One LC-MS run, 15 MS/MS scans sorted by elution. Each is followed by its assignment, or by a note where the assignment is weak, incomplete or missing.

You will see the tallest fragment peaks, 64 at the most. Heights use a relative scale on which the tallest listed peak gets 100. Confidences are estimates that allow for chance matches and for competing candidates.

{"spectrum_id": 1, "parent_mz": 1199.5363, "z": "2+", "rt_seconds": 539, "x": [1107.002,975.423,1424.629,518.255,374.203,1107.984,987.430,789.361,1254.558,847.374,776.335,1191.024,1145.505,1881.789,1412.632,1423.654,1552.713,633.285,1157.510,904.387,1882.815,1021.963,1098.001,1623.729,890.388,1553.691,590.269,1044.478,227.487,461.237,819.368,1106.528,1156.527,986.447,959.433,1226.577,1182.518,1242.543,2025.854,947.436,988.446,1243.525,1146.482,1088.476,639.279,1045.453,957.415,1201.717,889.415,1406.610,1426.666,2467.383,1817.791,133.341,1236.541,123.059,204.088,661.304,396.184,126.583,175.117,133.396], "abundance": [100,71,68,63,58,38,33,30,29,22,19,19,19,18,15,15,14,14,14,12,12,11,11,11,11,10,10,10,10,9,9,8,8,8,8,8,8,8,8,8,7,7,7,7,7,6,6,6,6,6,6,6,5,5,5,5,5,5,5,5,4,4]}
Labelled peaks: 975.423 (b11), 518.255 (y6), 374.203 (y4), 847.374 (b9), 776.335 (b8), 1191.024 (precursor-NH3(2+)), 1145.505 (b13), 1412.632 (b16), 1423.654 (y16), 904.387 (b10), 1098.001 (y25-NH3(2+)), 590.269 (internal P(ox)GPQGH), 461.237 (y5), 1156.527 (y13), 986.447 (y11), 1242.543 (b14), 947.436 (a11), 1088.476 (b12), 639.279 (b7), 957.415 (b11-H2O), 889.415 (y10), 1406.610 (y16-NH3), 1236.541 (y14-NH3)
First choice: GEP(ox)GPQGHAGAP(ox)GPP(ox)GPP(ox)GSNGSP(ox)GGK (65%)
Neutral mass: 2397.058 Da

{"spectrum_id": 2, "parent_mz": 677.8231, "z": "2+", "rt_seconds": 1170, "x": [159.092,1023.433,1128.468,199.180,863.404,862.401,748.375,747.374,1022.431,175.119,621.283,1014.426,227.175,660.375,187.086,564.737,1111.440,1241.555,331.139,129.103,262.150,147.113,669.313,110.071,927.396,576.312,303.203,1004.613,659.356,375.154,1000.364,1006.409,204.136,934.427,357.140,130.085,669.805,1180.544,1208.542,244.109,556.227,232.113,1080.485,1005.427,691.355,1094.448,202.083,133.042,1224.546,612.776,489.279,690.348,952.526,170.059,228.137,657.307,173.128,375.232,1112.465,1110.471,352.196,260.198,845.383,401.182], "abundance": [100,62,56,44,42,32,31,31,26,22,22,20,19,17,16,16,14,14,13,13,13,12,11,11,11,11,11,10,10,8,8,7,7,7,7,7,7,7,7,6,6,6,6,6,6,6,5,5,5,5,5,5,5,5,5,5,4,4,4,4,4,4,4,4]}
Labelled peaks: 1128.468 (y10), 199.180 (a2), 621.283 (y11(2+)), 1014.426 (y9), 227.175 (b2), 564.737 (y10(2+)), 1111.440 (y10-NH3), 1241.555 (y11), 129.103 (y1-H2O), 147.113 (y1), 669.313 (precursor-NH3(2+)), 927.396 (y8), 130.085 (y1-NH3), 1180.544 (a11), 1208.542 (b11), 556.227 (y10-NH3(2+)), 1080.485 (b10), 1005.427 (b9-H2O), 133.042 (imm(C(cam))), 1224.546 (y11-NH3), 612.776 (y11-NH3(2+)), 1110.471 (y10-H2O)
First choice: ILNSNELC(cam)GGQK, carrying a sodium ion in place of a proton (+21.982 Da) at an undetermined site (90%)
Protein match: Alpha-2-macroglobulin like 1 (A2ML1, F1MB32)
Residues: 878-889
Neutral mass: 1353.632 Da

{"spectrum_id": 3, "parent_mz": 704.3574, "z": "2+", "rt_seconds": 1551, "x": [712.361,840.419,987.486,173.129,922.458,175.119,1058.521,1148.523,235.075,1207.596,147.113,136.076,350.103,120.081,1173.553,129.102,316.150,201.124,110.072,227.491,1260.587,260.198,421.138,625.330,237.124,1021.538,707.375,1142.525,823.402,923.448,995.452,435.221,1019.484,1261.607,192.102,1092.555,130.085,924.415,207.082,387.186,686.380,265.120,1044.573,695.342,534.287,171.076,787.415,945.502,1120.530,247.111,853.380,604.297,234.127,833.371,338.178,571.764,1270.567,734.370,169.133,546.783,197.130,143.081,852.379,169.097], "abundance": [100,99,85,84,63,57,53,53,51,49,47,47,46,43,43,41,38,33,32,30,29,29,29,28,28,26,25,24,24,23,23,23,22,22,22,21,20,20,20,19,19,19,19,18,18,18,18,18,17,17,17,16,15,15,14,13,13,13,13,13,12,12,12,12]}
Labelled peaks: 173.129 (a2), 922.458 (y8), 1148.523 (b11), 1207.596 (y11), 147.113 (y1), 129.102 (y1-H2O), 316.150 (b3), 201.124 (b2), 260.198 (y2), 1021.538 (y9), 707.375 (y6), 1261.607 (b12), 1092.555 (y10), 130.085 (y1-NH3), 387.186 (b4), 695.342 (precursor-H2O(2+)), 1120.530 (a11), 604.297 (y11(2+)), 546.783 (y10(2+))
First choice: SLDAVSQPAQELK + a sodium ion in place of a proton (+21.982 Da) (site open) (90%)
Protein match: Collagen alpha-3(VI) chain (COL6A3, E1BB91)
Residues: 560-572
Neutral mass: 1406.700 Da

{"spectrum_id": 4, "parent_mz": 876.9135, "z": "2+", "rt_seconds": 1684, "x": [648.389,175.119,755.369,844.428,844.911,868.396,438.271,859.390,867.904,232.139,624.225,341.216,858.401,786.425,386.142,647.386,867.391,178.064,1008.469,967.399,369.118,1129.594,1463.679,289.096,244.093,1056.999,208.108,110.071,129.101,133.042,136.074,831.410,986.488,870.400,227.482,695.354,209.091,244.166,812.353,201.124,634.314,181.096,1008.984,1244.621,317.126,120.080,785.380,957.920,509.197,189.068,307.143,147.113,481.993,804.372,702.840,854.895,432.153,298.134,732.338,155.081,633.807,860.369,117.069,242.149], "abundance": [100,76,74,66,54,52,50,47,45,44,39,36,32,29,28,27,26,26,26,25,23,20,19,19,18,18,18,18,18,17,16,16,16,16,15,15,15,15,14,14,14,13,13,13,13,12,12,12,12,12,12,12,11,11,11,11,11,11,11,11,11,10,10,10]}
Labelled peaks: 175.119 (y1), 755.369 (y13(2+)), 868.396 (precursor-NH3(2+)), 867.904 (precursor-H2O(2+)), 624.225 (b6), 786.425 (y7), 967.399 (b9), 1129.594 (y10), 244.093 (b3), 133.042 (imm(C(cam))), 1244.621 (y11), 509.197 (b5), 804.372 (y14-NH3(2+))
First choice: AGDKDDITEPAVC(cam)ALR and a sodium ion in place of a proton (+21.982 Da), position not fixed by the fragments (40%)
Neutral mass: 1751.812 Da

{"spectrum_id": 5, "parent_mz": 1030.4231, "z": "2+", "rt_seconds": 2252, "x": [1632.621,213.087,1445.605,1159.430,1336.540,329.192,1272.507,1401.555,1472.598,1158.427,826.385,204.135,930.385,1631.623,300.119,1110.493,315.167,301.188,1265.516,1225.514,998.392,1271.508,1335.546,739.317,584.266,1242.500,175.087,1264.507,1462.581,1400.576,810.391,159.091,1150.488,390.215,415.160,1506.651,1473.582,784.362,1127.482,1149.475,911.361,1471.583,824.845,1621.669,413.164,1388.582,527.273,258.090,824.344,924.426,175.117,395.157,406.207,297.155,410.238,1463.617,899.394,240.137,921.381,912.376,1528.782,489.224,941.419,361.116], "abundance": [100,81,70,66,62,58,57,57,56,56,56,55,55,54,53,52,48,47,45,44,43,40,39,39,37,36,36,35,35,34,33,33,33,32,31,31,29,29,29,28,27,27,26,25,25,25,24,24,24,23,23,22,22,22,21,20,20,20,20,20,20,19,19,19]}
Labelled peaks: no assignments
First choice: unidentified
Neutral mass: 2058.832 Da

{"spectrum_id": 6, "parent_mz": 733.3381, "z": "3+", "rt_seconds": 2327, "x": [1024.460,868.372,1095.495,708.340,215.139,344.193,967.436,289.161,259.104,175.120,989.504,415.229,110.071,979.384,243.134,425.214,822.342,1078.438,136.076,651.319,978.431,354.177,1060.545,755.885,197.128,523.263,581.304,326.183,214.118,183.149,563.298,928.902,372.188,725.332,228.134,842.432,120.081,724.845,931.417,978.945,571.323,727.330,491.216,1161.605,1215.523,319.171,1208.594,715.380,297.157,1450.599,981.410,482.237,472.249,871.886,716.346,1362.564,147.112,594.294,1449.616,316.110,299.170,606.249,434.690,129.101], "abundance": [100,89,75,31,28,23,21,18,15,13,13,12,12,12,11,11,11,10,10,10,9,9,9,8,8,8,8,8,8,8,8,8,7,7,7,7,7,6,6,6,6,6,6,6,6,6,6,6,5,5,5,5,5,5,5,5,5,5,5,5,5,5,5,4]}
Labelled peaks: 215.139 (a2), 289.161 (y2), 175.120 (y1), 110.071 (imm(H)), 979.384 (y8), 243.134 (b2), 822.342 (y14(2+)), 1078.438 (y9), 978.431 (y17(2+)), 928.902 (y16(2+)), 120.081 (imm(F)), 727.330 (precursor-H2O(3+)), 491.216 (y4), 1215.523 (y10), 871.886 (y15(2+)), 1362.564 (y11), 1449.616 (y12), 606.249 (y5)
First choice: EIVNVGHSFHVN(-nh3)FEDSDNR (70%)
Neutral mass: 2196.992 Da

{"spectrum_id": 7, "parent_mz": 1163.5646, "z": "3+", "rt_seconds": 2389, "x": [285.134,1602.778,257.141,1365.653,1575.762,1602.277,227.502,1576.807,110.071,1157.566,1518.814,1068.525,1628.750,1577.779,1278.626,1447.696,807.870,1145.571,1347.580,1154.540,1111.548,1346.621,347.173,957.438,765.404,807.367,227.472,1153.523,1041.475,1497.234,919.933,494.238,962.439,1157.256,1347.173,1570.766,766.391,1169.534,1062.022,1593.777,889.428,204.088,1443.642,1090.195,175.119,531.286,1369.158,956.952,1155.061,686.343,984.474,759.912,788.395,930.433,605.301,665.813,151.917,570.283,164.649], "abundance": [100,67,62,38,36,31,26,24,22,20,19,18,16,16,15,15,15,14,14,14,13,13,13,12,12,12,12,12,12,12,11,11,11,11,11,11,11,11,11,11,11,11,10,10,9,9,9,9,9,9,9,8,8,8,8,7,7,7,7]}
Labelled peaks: 285.134 (b2), 1602.778 (y30(2+) iso1), 257.141 (a2), 1365.653 (y12), 1575.762 (y14), 1602.277 (y30(2+)), 110.071 (imm(H)), 1157.566 (precursor-NH3(3+)), 1068.525 (y30(3+)), 1111.548 (y21(2+)), 807.367 (y7), 1041.475 (y9), 1169.534 (y10), 1062.022 (b20(2+)), 1593.777 (y30-NH3(2+)), 889.428 (b8), 956.952 (b18(2+)), 788.395 (y14(2+))
First choice: HFPEAGIHYVDSTTGDGKPLPVQFSGNC(cam)SLEK selected as M+1 (90%)
Intensity explained: 50%
Protein match: NADH dehydrogenase [ubiquinone] 1 alpha subcomplex subunit 10, mitochondrial (NDUFA10, P34942)
Residues: 73-104
Neutral mass: 3487.672 Da (M+1 peak)

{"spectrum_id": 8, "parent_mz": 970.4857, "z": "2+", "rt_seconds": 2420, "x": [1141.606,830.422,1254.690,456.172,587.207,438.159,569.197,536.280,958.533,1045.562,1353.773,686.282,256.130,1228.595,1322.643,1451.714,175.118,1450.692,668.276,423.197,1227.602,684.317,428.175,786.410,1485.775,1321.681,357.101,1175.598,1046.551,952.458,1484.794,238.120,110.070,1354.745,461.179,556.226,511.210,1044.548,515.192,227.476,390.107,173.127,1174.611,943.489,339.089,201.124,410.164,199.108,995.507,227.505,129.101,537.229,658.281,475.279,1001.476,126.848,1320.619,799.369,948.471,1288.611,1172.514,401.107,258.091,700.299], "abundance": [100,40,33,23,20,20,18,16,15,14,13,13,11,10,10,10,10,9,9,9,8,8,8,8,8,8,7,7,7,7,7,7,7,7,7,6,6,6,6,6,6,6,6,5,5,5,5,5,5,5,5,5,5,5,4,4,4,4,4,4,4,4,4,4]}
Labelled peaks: 1141.606 (y10), 830.422 (y7), 1254.690 (y11), 456.172 (b5), 587.207 (b6), 438.159 (b5-H2O), 569.197 (b6-H2O), 1353.773 (y12), 686.282 (b7), 668.276 (b7-H2O), 684.317 (internal PEEEAK), 428.175 (a5), 357.101 (b4), 1484.794 (y13), 556.226 (internal PEEEA), 1044.548 (y9), 339.089 (b4-H2O), 199.108 (internal PT), 129.101 (y1-H2O), 658.281 (a7), 475.279 (y4), 799.369 (b8)
First choice: N(-nh3)GDSVMVLPTIPEEEAKK (35%)
Neutral mass: 1938.957 Da

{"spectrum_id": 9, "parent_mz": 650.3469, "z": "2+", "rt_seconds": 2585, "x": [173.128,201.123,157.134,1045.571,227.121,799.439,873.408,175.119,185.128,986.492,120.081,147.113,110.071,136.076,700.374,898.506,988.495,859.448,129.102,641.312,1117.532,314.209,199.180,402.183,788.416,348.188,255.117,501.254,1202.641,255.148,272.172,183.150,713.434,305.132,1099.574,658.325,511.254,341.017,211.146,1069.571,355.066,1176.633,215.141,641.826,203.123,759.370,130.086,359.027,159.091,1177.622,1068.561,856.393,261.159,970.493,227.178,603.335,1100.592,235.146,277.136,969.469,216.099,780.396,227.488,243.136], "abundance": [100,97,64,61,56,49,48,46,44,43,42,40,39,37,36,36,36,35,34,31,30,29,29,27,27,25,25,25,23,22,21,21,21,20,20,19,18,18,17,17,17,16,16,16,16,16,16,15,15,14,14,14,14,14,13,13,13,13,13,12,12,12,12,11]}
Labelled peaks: 1045.571 (y9), 227.121 (a2), 799.439 (y7), 175.119 (y1), 120.081 (imm(F)), 700.374 (y6), 898.506 (y8), 402.183 (b3), 255.117 (b2), 501.254 (b4), 255.148 (y2-NH3), 272.172 (y2), 1176.633 (y10), 641.826 (precursor-NH3(2+))
First choice: (+26)-PMFVVNTNVPR (80%)
Neutral mass: 1298.679 Da

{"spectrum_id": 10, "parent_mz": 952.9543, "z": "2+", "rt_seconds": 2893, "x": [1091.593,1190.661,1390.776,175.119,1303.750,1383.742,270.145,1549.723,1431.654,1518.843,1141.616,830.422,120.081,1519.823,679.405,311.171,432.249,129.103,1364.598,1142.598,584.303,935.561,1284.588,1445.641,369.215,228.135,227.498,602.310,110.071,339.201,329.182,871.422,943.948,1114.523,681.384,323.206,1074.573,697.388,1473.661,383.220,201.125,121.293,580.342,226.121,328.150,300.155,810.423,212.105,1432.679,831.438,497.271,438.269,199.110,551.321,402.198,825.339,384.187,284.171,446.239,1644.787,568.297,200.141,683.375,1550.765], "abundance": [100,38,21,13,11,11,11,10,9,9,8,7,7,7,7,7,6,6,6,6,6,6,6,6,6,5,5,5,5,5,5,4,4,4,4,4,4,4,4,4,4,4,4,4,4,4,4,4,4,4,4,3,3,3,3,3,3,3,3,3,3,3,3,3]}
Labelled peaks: 1431.654 (y13), 830.422 (b8-H2O), 120.081 (imm(F)), 432.249 (y4), 129.103 (y1-H2O), 1284.588 (y12), 871.422 (y16(2+)), 943.948 (precursor-H2O(2+)), 1473.661 (b13), 1644.787 (y15)
First choice: YPNVFGIGDC(cam)TNLPTSK with a sodium ion in place of a proton (+21.982 Da); the site is not settled (35%)
Neutral mass: 1903.894 Da

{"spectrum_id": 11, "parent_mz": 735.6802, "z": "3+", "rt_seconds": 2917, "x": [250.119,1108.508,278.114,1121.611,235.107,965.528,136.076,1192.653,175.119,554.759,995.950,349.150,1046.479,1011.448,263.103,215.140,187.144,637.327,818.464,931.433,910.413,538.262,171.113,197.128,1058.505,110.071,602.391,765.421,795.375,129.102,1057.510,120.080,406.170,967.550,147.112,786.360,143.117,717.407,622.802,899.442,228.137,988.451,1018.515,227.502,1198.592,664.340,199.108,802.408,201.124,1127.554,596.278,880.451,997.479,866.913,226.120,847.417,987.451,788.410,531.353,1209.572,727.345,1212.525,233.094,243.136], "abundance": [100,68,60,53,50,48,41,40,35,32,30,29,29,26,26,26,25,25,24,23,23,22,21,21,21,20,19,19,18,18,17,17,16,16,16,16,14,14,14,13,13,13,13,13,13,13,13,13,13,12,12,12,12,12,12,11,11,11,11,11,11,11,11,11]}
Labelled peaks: 136.076 (imm(Y)), 175.119 (y1), 995.950 (y16(2+)), 1046.479 (y17(2+)), 215.140 (b2), 187.144 (a2), 637.327 (y5), 931.433 (y15(2+)), 538.262 (y4), 197.128 (b2-H2O), 765.421 (y6), 880.451 (y7), 866.913 (y14(2+)), 987.451 (y16-NH3(2+))
First choice: LTEEETVC(cam)LDLDKVEAYR with a sodium ion in place of a proton (+21.982 Da) (unlocalised) (90%)
Protein match: Desmoplakin (DSP, E1BKT9)
Residues: 801-818
Neutral mass: 2204.019 Da

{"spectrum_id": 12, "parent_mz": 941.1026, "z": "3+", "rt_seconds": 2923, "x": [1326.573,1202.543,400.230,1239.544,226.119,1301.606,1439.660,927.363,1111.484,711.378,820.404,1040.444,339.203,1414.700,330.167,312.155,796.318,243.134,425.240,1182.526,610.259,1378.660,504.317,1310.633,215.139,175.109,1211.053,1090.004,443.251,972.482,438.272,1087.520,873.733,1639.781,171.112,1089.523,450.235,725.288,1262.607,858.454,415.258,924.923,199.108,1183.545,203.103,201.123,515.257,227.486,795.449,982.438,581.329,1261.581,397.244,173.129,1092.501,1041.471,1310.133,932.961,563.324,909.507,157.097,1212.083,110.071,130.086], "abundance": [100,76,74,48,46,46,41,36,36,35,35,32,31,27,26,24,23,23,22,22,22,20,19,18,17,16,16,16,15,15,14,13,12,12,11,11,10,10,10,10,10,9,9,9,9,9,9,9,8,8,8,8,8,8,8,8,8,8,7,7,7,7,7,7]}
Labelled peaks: 1202.543 (y21-NH3(2+)), 1301.606 (y23-NH3(2+)), 1182.526 (y20(2+)), 504.317 (y4), 175.109 (a2), 1211.053 (y21(2+)), 873.733 (y23(3+)), 1089.523 (y19(2+)), 203.103 (b2), 795.449 (y7), 982.438 (y17(2+)), 1261.581 (y22(2+)), 909.507 (y8), 110.071 (imm(H)), 130.086 (y1-NH3)
First choice: TTPTGWTLDQC(cam)IQTGVDNPGHPFIK with a calcium ion in place of two protons (+37.947 Da) (unlocalised) (40%)
Neutral mass: 2820.286 Da

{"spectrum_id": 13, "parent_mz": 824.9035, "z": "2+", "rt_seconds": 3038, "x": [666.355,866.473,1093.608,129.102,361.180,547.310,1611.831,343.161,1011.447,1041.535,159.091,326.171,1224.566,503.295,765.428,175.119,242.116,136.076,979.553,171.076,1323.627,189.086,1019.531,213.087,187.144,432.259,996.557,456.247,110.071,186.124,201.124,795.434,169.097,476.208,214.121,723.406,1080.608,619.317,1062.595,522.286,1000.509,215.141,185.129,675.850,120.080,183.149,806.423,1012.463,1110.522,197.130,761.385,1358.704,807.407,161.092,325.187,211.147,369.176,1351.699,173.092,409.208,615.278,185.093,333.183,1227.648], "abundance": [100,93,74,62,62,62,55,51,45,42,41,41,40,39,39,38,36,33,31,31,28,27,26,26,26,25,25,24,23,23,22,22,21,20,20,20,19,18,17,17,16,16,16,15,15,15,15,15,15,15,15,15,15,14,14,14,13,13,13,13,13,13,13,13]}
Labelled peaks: 361.180 (y3), 1011.447 (y8), 159.091 (imm(W)), 326.171 (b3), 1224.566 (y10), 175.119 (y1), 136.076 (imm(Y)), 1323.627 (y11), 213.087 (b2), 476.208 (y4), 806.423 (b7-H2O), 1110.522 (y9), 807.407 (b7-NH3), 185.093 (a2)
First choice: DPIVNVWYSVN(deam)GER (99%)
Intensity explained: 24%
Protein match: Eukaryotic translation initiation factor 3 subunit I (EIF3I, Q5E966)
Residues: 31-44
Neutral mass: 1647.792 Da

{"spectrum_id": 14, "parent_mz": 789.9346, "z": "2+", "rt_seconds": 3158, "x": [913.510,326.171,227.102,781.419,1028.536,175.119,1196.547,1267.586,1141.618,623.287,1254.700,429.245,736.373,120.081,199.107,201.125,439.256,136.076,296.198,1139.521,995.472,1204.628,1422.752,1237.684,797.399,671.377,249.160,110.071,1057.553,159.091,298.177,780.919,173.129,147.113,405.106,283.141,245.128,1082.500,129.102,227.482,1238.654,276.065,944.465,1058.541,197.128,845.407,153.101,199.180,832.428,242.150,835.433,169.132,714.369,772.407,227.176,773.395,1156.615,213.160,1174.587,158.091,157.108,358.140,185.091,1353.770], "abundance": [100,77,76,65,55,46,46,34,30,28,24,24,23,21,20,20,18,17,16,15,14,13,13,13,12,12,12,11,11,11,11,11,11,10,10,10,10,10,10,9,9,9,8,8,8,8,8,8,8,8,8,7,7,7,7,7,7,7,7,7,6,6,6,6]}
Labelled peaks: 781.419 (precursor-NH3(2+)), 175.119 (y1), 120.081 (imm(F)), 1204.628 (b10), 1422.752 (y12), 1237.684 (y10), 1057.553 (b9), 780.919 (precursor-H2O(2+)), 283.141 (internal GQP), 245.128 (y2-NH3), 944.465 (b8), 845.407 (b7), 714.369 (b6), 158.091 (y1-NH3), 157.108 (y1-H2O)
First choice: RGQPFQMVLFLSR (95%)
Intensity explained: 22%
Protein match: Protein-glutamine gamma-glutamyltransferase K (TGM1, F1MBB7)
Residues: 174-186
Neutral mass: 1577.855 Da

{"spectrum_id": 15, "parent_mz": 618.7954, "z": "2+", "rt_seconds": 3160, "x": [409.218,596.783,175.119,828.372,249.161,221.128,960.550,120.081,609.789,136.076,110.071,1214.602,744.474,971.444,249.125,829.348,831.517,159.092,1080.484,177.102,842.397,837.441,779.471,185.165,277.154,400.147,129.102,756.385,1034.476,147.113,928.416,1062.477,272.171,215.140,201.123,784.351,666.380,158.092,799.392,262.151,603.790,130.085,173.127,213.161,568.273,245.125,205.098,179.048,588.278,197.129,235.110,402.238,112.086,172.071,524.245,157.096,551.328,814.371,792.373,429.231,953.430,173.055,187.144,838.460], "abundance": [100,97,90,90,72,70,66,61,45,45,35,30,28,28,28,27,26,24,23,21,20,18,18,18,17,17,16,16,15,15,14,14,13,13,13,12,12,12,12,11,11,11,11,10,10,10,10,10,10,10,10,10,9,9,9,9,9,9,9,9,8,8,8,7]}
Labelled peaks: 409.218 (y3), 175.119 (y1), 828.372 (b7), 221.128 (a2), 120.081 (imm(F)), 609.789 (precursor-H2O(2+)), 971.444 (y8-NH3), 249.125 (b2), 837.441 (y7), 400.147 (b3), 1034.476 (a9), 1062.477 (b9), 201.123 (internal SL), 158.092 (y1-NH3), 262.151 (y2), 173.127 (internal SL-CO), 568.273 (y9(2+)), 245.125 (y2-NH3), 235.110 (internal FS), 112.086 (imm(R-NH3)), 524.245 (y4), 429.231 (internal SLLD)
First choice: TFESLLDFSR with a sodium ion in place of a proton (+21.982 Da); the site is not settled (90%)
Neutral mass: 1235.576 Da

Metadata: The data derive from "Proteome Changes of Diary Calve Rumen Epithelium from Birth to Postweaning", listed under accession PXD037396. Derived from Bos taurus. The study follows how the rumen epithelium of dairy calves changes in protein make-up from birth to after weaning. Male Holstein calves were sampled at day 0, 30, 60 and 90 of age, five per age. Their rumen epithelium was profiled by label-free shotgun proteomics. The sample: strain: Holstein; material: rumen epithelium. Peptides were produced with trypsin as the protease. Data were collected with HCD fragmentation on Q Exactive HF.